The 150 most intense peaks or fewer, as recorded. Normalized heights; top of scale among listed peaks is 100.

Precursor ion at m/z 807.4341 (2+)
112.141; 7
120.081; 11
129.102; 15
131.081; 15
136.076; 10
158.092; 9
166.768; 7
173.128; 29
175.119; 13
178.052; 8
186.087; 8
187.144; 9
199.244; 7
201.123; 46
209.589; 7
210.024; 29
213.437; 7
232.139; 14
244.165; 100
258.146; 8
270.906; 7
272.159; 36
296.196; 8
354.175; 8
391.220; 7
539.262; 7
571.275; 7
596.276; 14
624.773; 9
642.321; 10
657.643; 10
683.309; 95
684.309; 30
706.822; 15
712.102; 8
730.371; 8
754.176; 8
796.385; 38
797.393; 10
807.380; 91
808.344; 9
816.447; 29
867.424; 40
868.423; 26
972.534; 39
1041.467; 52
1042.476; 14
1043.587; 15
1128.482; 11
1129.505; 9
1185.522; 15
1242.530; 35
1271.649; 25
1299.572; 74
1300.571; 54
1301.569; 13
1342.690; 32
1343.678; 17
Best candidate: [+57.0215]-TIANNAGVEGSVVIGR (less likely)
Observed mass: 1612.854 Da
Fragment annotation:
m/z 175.12: y1
m/z 232.14: y2
m/z 816.45: y8
m/z 972.53: y10
m/z 1043.59: y11
m/z 1271.65: y13
m/z 1342.69: y14
m/z 272.16: b2
m/z 571.28: b5
m/z 642.32: b6
m/z 158.09: y1-NH3
m/z 131.08: a1
m/z 244.17: a2

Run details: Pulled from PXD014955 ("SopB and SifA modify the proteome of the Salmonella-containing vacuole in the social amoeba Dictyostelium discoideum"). Species in the dataset: Dictyostelium discoideum and Salmonella enterica subsp. enterica serovar Typhimurium str. 14028S. Sample conditions: fraction: gel slice 5. The peptides come from proteins digested with trypsin. The peptide ions were fragmented by HCD; the mass spectrometer was Q Exactive.